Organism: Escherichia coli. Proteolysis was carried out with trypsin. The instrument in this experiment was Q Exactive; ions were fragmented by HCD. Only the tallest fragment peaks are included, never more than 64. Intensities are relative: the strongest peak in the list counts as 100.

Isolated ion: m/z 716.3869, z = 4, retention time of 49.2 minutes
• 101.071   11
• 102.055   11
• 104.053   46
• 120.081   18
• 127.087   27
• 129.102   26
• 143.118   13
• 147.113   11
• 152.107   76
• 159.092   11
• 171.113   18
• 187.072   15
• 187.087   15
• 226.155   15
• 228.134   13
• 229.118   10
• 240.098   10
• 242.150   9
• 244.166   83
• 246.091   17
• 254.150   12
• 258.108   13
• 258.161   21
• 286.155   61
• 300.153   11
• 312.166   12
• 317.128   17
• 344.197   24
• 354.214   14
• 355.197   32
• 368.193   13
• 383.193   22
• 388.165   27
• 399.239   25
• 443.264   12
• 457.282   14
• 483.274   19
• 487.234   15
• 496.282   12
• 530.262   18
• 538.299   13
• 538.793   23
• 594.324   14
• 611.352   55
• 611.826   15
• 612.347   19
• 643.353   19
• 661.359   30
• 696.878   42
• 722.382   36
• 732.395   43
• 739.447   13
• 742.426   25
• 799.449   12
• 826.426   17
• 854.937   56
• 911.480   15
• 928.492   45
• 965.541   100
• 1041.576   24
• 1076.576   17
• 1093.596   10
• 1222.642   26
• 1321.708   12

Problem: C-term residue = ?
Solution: It is lysine (K).

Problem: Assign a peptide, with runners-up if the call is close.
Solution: VWIFK(+68.03)GEILGGMAAVEQPEKPAAQPK, 99%

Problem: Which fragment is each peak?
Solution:
* 101.071 = Q immonium
* 102.055 = E immonium
* 104.053 = M immonium
* 120.081 = F immonium
* 129.102 = y1-H2O
* 143.118 = int LG-CO
* 147.113 = y1
* 159.092 = W immonium
* 171.113 = int LG
* 187.072 = int GE
* 226.155 = y2-H2O
* 228.134 = int LGG
* 229.118 = int VE
* 240.098 = int EQ-H2O
* 242.150 = int AAV
* 244.166 = y2
* 246.091 = int GGM
* 254.150 = int K(+68.03)G
* 258.108 = int EQ
* 258.161 = a2
* 286.155 = b2
* 300.153 = int GEI
* 317.128 = int GGMA
* 344.197 = int FK(+68.03)
* 354.214 = y3-H2O
* 355.197 = y3-NH3
* 368.193 = int PAAQ
* 383.193 = int K(+68.03)GE
* 399.239 = b3
* 443.264 = y4
* 457.282 = int IFK(+68.03)
* 483.274 = y9 2+
* 530.262 = int FK(+68.03)GE
* 538.299 = y10-H2O 2+
* 538.793 = y10-NH3 2+
* 594.324 = y6-NH3
* 611.352 = y6
* 611.826 = y11 2+
* 661.359 = y12 2+
* 696.878 = y13 2+
* 732.395 = y14 2+
* 739.447 = y7
* 742.426 = b5
* 799.449 = b6
* 826.426 = y16 2+
* 854.937 = y17 2+
* 911.480 = y18 2+
* 928.492 = b7
* 965.541 = y9
* 1041.576 = b8
* 1076.576 = y10-NH3
* 1093.596 = y10
* 1222.642 = y11
* 1321.708 = y12